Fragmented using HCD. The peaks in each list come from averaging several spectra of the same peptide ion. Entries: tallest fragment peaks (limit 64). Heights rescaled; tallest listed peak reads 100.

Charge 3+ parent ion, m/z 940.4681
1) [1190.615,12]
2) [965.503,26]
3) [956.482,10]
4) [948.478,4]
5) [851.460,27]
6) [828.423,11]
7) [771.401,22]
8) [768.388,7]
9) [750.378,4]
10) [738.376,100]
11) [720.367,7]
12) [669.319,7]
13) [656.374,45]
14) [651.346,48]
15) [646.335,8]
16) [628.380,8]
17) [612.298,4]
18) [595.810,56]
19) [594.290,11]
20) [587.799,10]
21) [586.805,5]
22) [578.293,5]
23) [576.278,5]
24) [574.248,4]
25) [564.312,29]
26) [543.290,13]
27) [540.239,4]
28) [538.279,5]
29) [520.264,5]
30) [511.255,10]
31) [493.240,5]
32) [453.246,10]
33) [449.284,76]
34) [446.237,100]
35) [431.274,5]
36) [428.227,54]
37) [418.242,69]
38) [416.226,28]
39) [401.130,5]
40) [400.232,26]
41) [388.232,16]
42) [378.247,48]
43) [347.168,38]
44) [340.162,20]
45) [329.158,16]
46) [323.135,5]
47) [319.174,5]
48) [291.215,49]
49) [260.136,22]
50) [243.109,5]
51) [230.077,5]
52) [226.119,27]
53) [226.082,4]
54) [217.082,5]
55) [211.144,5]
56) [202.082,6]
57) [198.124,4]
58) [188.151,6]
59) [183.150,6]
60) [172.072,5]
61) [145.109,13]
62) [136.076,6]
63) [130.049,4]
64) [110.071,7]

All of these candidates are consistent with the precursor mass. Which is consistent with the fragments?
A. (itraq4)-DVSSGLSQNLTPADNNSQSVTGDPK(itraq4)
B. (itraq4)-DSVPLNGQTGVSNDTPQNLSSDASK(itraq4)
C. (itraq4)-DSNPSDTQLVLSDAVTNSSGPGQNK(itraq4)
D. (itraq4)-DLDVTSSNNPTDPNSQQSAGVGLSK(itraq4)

Answer B: (itraq4)-DSVPLNGQTGVSNDTPQNLSSDASK(itraq4). Per candidate, the matched b and y ions number 3 for A, 16 for B, 4 for C and 4 for D.

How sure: 0.99
Assignments: b3 (446.237), y6 (738.376), y3 (449.284), a3 (418.242), y10 2+ (595.810), b3-H2O (428.227), y1 (291.215), y5 (651.346), y2 (378.247), b5 (656.374), b2 (347.168), y4 (564.312), y7 (851.460), int(PQ) (226.119), y8 (965.503), b1 (260.136), int(PQN) (340.162), b2-H2O (329.158), b4 (543.290), tag ion (145.109), y10 (1190.615), int(PQNL) (453.246), y11 2+ (646.335), a5 (628.380), y6-H2O (720.367), int(PL-CO) (183.150), int(SN) (202.082), a2 (319.174), y3-H2O (431.274), int(DT) (217.082), int(PL) (211.144), int(QN) (243.109), int(ND) (230.077), y9-H2O 2+ (538.279), y10-H2O 2+ (586.805), int(NG) (172.072), int(PQ-CO) (198.124), y8-NH3 (948.478)